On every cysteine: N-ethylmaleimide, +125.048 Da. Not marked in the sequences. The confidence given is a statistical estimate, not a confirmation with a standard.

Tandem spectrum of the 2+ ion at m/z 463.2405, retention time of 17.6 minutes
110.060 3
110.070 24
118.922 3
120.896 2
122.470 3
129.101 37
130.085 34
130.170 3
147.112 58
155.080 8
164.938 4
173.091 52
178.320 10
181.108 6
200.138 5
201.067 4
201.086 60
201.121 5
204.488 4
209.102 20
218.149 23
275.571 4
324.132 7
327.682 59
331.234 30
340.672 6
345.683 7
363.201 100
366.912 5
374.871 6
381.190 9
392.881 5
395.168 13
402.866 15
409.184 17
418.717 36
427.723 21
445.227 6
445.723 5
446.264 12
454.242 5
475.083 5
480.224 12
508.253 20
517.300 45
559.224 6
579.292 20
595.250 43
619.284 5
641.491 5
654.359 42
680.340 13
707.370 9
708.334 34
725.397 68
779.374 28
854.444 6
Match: AEAHADLAK
Probability correct: 0.99
Modifications: none
Formula: C39H64N12O14
Precursor error: -0.1 ppm
Backbone bonds with an ion: 8 of 8
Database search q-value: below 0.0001
Specificity: one end was not made by the enzyme
Residues whose order the peaks leave open: none
Assigned peaks: {"y7^2": 363.201, "y7": 725.397, "b2": 201.086, "y6^2": 327.682, "y1": 147.112, "a2": 173.091, "y5": 517.300, "b6": 595.250, "y6": 654.359, "y1-18": 129.101, "y8-18^2": 418.717, "y1-17": 130.085, "b7": 708.334, "y3": 331.234, "b8": 779.374, "Imm-H": 110.070, "y2": 218.149, "y8^2": 427.723, "int AH": 209.102, "b4": 409.184, "a7": 680.340, "int AHAD": 395.168, "b5": 480.224, "y4": 446.264, "a4": 381.190, "int HAD": 324.132, "int AH-28": 181.108, "y8": 854.444, "precursor-18^2": 454.242, "y2-17": 201.121, "y2-18": 200.138}

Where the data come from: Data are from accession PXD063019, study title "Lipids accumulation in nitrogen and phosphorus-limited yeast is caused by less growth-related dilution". Species listed for the study: Yarrowia lipolytica and Rhodotorula toruloides. Sample conditions: strain: IFO0880; material: cells; method: label-free data-dependent acquisition, Orbitrap Fusion Lumos. Digested with trypsin. Fragmentation method: HCD.